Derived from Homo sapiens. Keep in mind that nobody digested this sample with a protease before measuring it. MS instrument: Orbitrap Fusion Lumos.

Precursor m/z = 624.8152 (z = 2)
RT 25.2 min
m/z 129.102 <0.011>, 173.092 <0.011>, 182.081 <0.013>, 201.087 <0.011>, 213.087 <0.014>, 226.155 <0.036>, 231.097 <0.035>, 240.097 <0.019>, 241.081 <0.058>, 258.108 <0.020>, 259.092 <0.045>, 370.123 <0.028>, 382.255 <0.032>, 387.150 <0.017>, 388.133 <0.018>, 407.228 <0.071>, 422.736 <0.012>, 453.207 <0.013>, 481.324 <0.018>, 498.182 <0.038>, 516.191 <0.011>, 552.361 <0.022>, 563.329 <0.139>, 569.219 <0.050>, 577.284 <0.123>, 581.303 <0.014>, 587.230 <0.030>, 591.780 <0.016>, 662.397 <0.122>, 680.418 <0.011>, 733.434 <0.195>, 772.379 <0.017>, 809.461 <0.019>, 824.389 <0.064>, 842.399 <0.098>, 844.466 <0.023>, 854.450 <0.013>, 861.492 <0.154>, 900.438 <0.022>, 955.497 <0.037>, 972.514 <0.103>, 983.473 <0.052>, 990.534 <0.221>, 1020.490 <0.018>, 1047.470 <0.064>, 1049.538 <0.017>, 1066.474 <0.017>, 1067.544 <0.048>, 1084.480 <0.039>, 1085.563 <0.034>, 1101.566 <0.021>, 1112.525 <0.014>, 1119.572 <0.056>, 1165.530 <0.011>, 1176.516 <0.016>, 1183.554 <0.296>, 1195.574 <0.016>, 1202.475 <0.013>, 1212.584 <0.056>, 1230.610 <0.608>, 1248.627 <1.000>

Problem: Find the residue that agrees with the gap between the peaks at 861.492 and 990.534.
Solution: The residue matching the gap of 129.042 is glutamate (E), residue mass 129.043.

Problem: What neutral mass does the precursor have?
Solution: Neutral mass: 1247.616 Da; formula: (m/z − 1.00728) × 2.

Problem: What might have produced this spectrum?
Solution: EEEQAVRPKY
Confidence: 99%
Close rivals: none

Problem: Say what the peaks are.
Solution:
m/z 1248.627: prec
m/z 990.534: y8
m/z 733.434: y6
m/z 861.492: y7
m/z 563.329: y4
m/z 662.397: y5
m/z 842.399: b7
m/z 407.228: y3
m/z 824.389: b7-H2O
m/z 241.081: b2-H2O
m/z 1119.572: y9
m/z 569.219: b5-H2O
m/z 1067.544: b9
m/z 259.092: b2
m/z 498.182: b4-H2O
m/z 231.097: a2
m/z 382.255: RPK internal
m/z 587.230: b5
m/z 370.123: b3-H2O
m/z 844.466: y7-NH3
m/z 1101.566: y9-H2O
m/z 388.133: b3
m/z 481.324: VRPK internal
m/z 387.150: EEQ internal
m/z 1049.538: b9-H2O
m/z 182.081: y1
m/z 422.736: y7-NH3(2+)
m/z 516.191: b4

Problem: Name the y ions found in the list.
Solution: y1, y3, y4, y5, y6, y7, y8 and y9.